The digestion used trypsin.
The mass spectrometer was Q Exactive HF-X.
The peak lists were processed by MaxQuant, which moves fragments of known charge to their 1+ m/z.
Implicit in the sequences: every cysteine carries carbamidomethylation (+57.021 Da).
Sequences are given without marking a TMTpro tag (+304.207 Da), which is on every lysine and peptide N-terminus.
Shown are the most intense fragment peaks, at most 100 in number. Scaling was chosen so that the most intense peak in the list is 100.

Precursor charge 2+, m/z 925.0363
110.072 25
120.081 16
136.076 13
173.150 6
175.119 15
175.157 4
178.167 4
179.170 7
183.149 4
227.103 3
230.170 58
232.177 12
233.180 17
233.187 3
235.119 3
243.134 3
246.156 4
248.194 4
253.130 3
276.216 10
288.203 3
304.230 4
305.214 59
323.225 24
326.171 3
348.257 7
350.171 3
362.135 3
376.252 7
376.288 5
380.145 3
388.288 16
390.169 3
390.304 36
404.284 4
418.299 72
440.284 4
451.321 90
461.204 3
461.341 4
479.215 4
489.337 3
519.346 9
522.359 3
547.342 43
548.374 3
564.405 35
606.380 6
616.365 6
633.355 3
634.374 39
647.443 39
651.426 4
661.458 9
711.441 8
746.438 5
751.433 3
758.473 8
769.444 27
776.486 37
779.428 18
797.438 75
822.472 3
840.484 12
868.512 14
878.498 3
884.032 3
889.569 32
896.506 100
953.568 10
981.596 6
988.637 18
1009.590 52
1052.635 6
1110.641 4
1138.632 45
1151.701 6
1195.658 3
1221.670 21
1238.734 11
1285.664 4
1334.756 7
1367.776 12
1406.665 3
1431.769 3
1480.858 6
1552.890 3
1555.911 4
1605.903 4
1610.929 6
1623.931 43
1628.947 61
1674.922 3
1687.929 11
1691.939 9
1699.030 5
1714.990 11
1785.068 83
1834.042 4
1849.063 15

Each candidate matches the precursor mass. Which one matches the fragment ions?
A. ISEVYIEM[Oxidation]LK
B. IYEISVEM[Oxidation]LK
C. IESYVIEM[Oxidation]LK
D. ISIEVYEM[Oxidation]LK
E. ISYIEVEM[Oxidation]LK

IESYVIEM[Oxidation]LK, option C.

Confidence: 99%
Annotation: 136.076 [imm(Y)], 243.134 [internal IE], 305.214 [whole tag], 350.171 [internal SYV], 362.135 [internal ESY-H2O], 380.145 [internal ESY], 390.169 [internal IEM[Oxidation]], 390.304 [a1], 418.299 [b1], 451.321 [y1], 479.215 [internal ESYV], 519.346 [a2], 547.342 [b2], 564.405 [y2], 606.380 [a3], 616.365 [b3-H2O], 634.374 [b3], 647.443 [y3-CH4SO], 711.441 [y3], 769.444 [a4], 776.486 [y4-CH4SO], 779.428 [b4-H2O], 797.438 [b4], 822.472 [y4-H2O], 840.484 [y4], 868.512 [a5], 878.498 [b5-H2O], 889.569 [y5-CH4SO], 896.506 [b5], 953.568 [y5], 981.596 [a6], 988.637 [y6-CH4SO], 1009.590 [b6], 1052.635 [y6], 1110.641 [a7], 1138.632 [b7], 1151.701 [y7-CH4SO], 1221.670 [b8-CH4SO], 1238.734 [y8-CH4SO], 1285.664 [b8], 1334.756 [b9-CH4SO], 1367.776 [y9-CH4SO], 1431.769 [y9], 1849.063 [p]